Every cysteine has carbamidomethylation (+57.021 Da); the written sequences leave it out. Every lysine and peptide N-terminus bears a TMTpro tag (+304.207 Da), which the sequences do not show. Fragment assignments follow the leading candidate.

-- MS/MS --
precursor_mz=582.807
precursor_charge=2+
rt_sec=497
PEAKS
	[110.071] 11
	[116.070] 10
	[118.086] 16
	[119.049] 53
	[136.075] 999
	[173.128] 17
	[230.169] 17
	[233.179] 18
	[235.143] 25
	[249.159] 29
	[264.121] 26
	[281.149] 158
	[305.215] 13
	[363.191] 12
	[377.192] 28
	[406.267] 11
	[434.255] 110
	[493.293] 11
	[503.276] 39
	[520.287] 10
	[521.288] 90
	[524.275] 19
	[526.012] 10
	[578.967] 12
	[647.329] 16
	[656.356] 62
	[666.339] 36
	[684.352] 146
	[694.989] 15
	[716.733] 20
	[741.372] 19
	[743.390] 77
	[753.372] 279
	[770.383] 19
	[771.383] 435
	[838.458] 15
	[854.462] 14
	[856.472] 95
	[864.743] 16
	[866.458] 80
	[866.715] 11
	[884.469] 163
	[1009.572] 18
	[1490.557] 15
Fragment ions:
y1 +V 118.086
y2 +Y 281.149
b1 +E 434.255
b2 +S 521.288
b3 +Y 684.352
b4 +S 771.383
b5 +I 884.469
b2-H2O 503.276
b3-H2O 666.339
b4-H2O 753.372
b5-H2O 866.458
a2 493.293
a3 656.356
a4 743.390
a5 856.472
Y immonium 136.075
cleaved tag 305.215
ID: ESYSIYV
ID confidence: 0.99
Not ruled out: none found
Monoisotopic mass: 1163.6035 Da
Bonds covered: 6 of 6
Residues the ladder does not order: none

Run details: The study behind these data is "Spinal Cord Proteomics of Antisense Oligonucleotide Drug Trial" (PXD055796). organism=Homo sapiens. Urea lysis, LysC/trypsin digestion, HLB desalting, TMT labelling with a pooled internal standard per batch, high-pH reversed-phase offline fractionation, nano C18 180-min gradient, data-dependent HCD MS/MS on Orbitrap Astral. The peptides result from digestion with trypsin. Recorded with HCD fragmentation (instrument: Orbitrap Astral).